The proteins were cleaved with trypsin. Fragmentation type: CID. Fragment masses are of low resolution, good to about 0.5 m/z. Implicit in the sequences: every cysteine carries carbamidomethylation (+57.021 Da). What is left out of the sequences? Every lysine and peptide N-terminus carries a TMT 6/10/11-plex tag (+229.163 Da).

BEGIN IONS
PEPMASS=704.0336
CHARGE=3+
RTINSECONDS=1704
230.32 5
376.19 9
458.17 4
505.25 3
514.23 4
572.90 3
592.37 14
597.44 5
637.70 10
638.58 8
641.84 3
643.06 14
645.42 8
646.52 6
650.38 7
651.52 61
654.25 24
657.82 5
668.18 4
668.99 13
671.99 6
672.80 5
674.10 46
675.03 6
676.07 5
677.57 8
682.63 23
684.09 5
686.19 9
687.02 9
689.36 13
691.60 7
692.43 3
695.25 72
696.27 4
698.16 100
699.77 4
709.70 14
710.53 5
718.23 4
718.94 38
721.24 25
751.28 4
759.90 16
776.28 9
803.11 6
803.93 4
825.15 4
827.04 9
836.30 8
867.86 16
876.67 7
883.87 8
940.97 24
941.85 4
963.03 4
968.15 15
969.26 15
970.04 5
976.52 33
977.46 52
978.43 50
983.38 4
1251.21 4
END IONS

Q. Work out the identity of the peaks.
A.
376.19 y1
505.25 y2
592.37 y3
721.24 y4
836.30 y5
597.44 y6++
654.25 y7++
718.94 y8++
776.28 y9++
827.04 y10++
883.87 y11++
458.17 b2
674.10 b4
637.70 b7++
695.25 b8++
759.90 b9++
867.86 b11++
709.70 y8-H2O++
686.19 b8-H2O++
698.16 prec-H2O+++
675.03 b4 M+1

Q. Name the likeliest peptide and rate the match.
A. {"NNTDENKDESEK": 0.99}

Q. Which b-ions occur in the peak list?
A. b2, b4, b7, b8, b9 and b11.

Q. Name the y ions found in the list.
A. y1, y2, y3, y4, y5, y6, y7, y8, y9, y10 and y11.